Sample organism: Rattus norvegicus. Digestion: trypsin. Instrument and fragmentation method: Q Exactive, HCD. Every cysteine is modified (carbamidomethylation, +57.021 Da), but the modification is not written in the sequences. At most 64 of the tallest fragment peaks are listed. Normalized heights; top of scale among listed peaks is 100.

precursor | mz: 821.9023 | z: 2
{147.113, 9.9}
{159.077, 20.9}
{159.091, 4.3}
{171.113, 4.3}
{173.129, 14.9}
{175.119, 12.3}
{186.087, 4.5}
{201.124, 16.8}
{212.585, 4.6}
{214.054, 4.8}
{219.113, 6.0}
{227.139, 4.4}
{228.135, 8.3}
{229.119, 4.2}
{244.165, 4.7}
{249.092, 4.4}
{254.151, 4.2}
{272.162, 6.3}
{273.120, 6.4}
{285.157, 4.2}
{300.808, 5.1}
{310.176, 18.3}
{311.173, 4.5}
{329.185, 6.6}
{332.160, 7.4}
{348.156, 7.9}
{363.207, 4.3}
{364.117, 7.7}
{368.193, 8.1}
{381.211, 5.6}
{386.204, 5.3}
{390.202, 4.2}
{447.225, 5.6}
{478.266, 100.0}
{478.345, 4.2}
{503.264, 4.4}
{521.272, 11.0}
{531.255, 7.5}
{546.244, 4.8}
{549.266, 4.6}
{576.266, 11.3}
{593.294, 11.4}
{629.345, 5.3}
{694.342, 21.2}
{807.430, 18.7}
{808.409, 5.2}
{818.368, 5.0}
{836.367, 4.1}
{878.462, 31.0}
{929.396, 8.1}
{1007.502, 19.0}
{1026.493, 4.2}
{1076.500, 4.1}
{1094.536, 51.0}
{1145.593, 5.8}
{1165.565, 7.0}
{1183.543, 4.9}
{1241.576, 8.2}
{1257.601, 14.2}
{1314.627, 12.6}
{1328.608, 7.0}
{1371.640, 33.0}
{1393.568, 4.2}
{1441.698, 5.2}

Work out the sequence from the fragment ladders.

The precursor, m/z 821.9023 with charge state 2+, has neutral mass 1641.790 Da.

y fragments, read from the C-terminus, starting with one water and one proton (19.018):
y1 147.113: +128.095 = K
y2 310.176: +163.063 = Y
y3 381.211: +71.035 = A
y4 478.266: +97.055 = P
y5 593.294: +115.028 = D
y6 694.342: +101.048 = T
y7 807.430: +113.088 = L/I
y8 878.462: +71.032 = A
y9 1007.502: +129.040 = E
y10 1094.536: +87.034 = S
y11 1257.601: +163.065 = Y
y12 1314.627: +57.026 = G
y13 1371.640: +57.013 = G
Final y -> MH+: 271.16 = a gap (residues unknown)

b series from the N-terminal end, starting value H+ (1.007):
b2 159.077: +158.070 = possibly A + S, or G + T
b3 272.162: +113.085 = L/I
b4 329.185: +57.023 = G
b5 386.204: +57.019 = G
b6 549.266: +163.062 = Y

From these steps alone: [158.070]LGGYSEALTDPAYK. Any L could be I.

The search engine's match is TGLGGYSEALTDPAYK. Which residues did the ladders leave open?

TG accounts for the 158.070 gap (calc. 158.069).
The peptide's calculated mass is 1641.789 Da.

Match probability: 0.99
Fragment assignments: 478.266: y4 | 1094.536: y10 | 1371.640: y13 | 878.462: y8 | 694.342: y6 | 159.077: b2 | 1007.502: y9 | 807.430: y7 | 310.176: y2 | 1257.601: y11 | 1314.627: y12 | 593.294: y5 | 576.266: y5-17 | 521.272: a6 | 147.113: y1 | 228.135: int(GLG) | 368.193: b5-18 | 531.255: b6-18 | 332.160: int(PAY) | 329.185: b4 | 272.162: b3 | 381.211: y3 | 386.204: b5 | 818.368: b9-18 | 244.165: a3 | 549.266: b6 | 311.173: b4-18 | 171.113: int(GL) | 285.157: int(GLGG) | 254.151: b3-18